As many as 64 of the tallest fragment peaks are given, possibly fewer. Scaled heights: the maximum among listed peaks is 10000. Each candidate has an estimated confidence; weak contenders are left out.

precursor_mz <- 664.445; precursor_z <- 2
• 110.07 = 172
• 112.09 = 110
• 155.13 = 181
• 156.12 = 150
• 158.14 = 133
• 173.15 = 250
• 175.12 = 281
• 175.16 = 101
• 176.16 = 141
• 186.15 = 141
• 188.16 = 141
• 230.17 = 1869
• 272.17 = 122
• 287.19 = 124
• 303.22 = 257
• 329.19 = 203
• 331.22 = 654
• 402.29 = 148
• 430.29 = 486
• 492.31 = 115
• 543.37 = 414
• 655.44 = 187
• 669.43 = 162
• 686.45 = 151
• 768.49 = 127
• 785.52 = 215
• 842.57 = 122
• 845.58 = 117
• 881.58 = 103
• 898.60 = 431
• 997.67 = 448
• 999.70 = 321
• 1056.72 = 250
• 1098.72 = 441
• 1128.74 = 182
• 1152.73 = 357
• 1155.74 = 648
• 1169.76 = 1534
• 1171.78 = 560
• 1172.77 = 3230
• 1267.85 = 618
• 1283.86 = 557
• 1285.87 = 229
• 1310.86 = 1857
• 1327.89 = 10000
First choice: (+229.16)-TVIVK(+229.16)GPR, 99%
Molecular formula: C55[13C]8H112N14[15N]2O14 | Organism: Homo sapiens | Neutral mass: 1326.875 Da | Residues whose order the peaks leave open: none
Peak labels: 175.12 is y1 +R, 272.17 is y2 +P, 329.19 is y3 +G, 686.45 is y4 +K(+229.16), 785.52 is y5 +V, 898.60 is y6 +I, 997.67 is y7 +V, 331.22 is b1 +(+229.16)-T, 430.29 is b2 +V, 543.37 is b3 +I, 999.70 is b5 +VK(+229.16), 1056.72 is b6 +G, 669.43 is y4-NH3, 768.49 is y5-NH3, 881.58 is y6-NH3, 303.22 is a1, 402.29 is a2, 655.44 is prec-H2O^2, 1327.89 is prec, 112.09 is imm. R-NH3, 230.17 is cleaved tag

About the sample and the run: Origin (species): Homo sapiens. Experimental condition: strain: iPSC line with NKX2-1 GFP and SFTPC tdTomato reporters; material: iPSC-derived alveolar epithelial type 2 cells; genotype: doxycycline-inducible KRAS G12D in AAVS1; extract: whole proteome; tmt mix: doxycycline vs vehicle. The proteins underwent trypsin digestion. Instrument used: Q Exactive HF-X. The peak lists were processed by MaxQuant, which moves fragments of known charge to their 1+ m/z.